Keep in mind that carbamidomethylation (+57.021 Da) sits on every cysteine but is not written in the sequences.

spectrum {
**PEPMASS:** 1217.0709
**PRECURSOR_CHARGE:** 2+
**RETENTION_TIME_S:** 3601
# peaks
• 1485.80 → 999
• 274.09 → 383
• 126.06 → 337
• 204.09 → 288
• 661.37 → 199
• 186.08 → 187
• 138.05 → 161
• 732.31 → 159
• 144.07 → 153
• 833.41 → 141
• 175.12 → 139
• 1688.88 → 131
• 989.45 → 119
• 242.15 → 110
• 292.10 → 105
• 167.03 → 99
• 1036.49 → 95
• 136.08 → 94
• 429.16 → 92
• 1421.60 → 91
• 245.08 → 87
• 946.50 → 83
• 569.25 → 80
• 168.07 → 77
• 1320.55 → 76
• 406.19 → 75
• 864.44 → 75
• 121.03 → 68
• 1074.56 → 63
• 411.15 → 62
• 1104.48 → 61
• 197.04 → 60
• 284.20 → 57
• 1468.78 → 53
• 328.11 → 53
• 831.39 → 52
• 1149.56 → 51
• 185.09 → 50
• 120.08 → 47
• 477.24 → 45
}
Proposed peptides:
1. GLLQQIGDALSSQR plus O-linked sugar of composition HexNAc1Hex1NeuAc2 (+947.323 Da), site not determined	90%
Measured neutral mass: 2432.127 Da
Labelled peaks: {"1485.80": "Y0", "274.09": "ox NeuAc-H2O", "204.09": "ox HexNAc", "661.37": "y6", "186.08": "ox HexNAc-H2O", "138.05": "ox HexNAc fragment", "144.07": "ox HexNAc fragment", "833.41": "y8", "175.12": "y1", "1688.88": "Y1", "242.15": "int(LQ)", "292.10": "ox NeuAc", "946.50": "y9", "168.07": "ox HexNAc-2H2O", "1074.56": "y10", "284.20": "b3", "477.24": "y4"}

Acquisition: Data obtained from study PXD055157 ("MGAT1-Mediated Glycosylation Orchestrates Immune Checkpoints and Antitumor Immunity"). Source species: Homo sapiens. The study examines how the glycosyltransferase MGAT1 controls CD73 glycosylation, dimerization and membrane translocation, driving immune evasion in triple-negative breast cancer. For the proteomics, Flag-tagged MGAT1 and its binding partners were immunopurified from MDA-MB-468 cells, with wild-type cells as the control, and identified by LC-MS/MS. Sample conditions: strain: MDA-MB-468; material: cell lysate; extract: anti-Flag immunopurification, on-bead digest. For digestion, trypsin was used. MS instrument: Q Exactive Plus | fragmentation: HCD.